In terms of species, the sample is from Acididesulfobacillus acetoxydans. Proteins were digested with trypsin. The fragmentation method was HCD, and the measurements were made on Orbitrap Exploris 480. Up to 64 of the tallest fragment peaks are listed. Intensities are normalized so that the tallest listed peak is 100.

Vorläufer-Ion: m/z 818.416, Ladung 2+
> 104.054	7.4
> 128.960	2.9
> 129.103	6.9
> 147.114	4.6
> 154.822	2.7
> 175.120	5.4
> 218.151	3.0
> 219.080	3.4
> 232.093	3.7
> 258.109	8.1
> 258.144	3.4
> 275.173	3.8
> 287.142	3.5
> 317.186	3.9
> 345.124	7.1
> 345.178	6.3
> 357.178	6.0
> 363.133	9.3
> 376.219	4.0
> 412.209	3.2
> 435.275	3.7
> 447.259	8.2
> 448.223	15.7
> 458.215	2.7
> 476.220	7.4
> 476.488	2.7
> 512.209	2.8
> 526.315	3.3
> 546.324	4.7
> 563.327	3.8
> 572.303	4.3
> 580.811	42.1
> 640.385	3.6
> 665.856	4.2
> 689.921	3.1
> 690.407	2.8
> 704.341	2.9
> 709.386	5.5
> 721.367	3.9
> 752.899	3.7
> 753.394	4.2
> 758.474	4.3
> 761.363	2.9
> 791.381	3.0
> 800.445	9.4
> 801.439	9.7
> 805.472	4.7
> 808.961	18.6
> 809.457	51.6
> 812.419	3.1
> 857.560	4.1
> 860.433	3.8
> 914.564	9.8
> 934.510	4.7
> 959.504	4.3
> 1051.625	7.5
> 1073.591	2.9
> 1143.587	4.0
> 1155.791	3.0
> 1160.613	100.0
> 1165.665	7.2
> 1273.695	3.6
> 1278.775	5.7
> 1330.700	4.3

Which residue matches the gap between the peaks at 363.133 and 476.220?
Spacing 113.087 -> leucine or isoleucine (L/I), residue mass 113.084.

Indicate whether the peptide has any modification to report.
None.

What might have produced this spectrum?
- MSSGLPEENKQFLR	0.99

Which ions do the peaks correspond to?
1160.61 y_9
580.81 y_9 2+
448.22 a_5
363.13 b_4
104.05 imm. M
476.22 b_5
345.12 b_4-H2O
345.18 internal-SSGL
709.39 y_12 2+
175.12 y_1
805.47 y_6
934.51 y_7
572.30 y_9-NH3 2+
1330.70 y_11
665.86 y_11 2+
1143.59 y_9-NH3
563.33 y_4
232.09 internal-SSG
435.28 y_3
752.90 y_13 2+
1273.70 y_10
258.14 internal-SGL
219.08 b_2
458.22 b_5-H2O
Probable co-eluting peptide: QEVLNHGVVIVATGAK, 2+, precursor 817.97. Ions: y_1 147.11, y_2 218.15, b_2 258.11, y_3 275.17, b_3 357.18, y_4 376.22, y_5 447.26, y_6 546.32, b_6 721.37, y_11 1051.63